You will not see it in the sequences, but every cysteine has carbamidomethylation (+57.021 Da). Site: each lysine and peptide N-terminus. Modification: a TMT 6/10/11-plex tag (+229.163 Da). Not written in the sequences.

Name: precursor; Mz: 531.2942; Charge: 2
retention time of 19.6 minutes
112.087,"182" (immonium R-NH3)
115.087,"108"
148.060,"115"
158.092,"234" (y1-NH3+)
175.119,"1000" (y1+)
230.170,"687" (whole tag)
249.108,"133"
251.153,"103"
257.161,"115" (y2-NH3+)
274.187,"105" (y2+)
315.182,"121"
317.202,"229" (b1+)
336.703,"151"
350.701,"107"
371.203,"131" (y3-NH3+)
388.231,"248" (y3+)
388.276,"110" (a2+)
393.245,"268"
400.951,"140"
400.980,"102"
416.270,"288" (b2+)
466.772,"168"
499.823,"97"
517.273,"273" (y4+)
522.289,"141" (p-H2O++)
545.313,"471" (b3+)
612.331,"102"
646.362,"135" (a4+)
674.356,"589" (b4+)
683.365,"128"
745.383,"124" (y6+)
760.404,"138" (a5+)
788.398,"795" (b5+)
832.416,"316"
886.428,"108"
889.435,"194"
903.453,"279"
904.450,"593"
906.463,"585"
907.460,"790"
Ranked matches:
* SVEENVR (confidence 99%)
Error: +2.1 ppm; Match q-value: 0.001; Protein: Oncostatin-M-specific receptor subunit beta (Osmr, Q65Z14); Residues: 603-609; Residues whose order the peaks leave open: none

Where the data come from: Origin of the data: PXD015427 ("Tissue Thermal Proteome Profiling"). This sample is of Rattus norvegicus origin. Heated tissue or blood lysates processed with modified SP3, trypsin digestion, TMT10 labelling; shotgun LC-MS/MS on Q Exactive and Orbitrap Fusion Lumos. Cleaved with trypsin. These are HCD spectra.